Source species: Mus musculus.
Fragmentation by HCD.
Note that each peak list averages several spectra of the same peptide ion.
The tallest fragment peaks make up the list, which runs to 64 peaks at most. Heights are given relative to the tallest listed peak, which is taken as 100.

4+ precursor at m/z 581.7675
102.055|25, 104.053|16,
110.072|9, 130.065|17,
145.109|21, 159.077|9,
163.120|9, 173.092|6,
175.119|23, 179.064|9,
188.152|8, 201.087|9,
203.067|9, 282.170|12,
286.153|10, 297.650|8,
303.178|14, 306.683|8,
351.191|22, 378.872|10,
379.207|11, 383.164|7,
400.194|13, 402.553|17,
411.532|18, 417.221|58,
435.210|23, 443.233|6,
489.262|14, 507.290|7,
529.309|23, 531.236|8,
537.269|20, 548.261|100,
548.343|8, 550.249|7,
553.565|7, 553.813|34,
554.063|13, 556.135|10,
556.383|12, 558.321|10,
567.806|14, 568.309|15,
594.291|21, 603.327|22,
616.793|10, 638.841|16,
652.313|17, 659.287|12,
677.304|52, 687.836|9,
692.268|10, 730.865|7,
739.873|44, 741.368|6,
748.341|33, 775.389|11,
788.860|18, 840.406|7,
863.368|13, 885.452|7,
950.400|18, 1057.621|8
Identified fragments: [(548.261, "y4"), (417.221, "y3"), (677.304, "y5"), (748.341, "y6"), (102.055, "Imm-E"), (435.210, "b9+++"), (175.119, "y1"), (351.191, "b2-H3PO4"), (603.327, "b9-H3PO4++"), (594.291, "b4-H3PO4"), (145.109, "intact tag"), (537.269, "b3-H3PO4"), (950.400, "y8"), (411.532, "b8+++"), (788.860, "b12++"), (652.313, "b9++"), (104.053, "Imm-M"), (638.841, "b10-H3PO4++"), (568.309, "b8-H3PO4++ iso1"), (567.806, "b8-H3PO4++"), (303.178, "y2"), (863.368, "y7"), (400.194, "y3-NH3"), (282.170, "b1"), (659.287, "y5-H2O"), (775.389, "b13-H3PO4++"), (616.793, "b8++"), (692.268, "b4"), (286.153, "y2-NH3"), (159.077, "int. AS"), (201.087, "int. AE"), (203.067, "int. SD"), (687.836, "b10++"), (110.072, "Imm-H"), (297.650, "b4-H3PO4++"), (531.236, "y4-NH3"), (173.092, "int. AE-CO")]
Peptide matches:
#1 (+144.10)-HS(+79.97)WGPGK(+144.10)NAASDAEMNQR: 0.99
PTMs: an iTRAQ 4-plex tag on the N-terminus, phosphorylation on S2 and an iTRAQ 4-plex tag on K7 | Chemical formula: C88[13C]6H147N30[15N]2O33PS | Calculated monoisotopic mass: 2323.0409 Da | From protein: A-kinase anchor protein 13 (Akap13, E9Q394) | Residues: 1531-1548 | Protein's organism: Mus musculus | Stretches of unproven order: S2-G4, P5-N8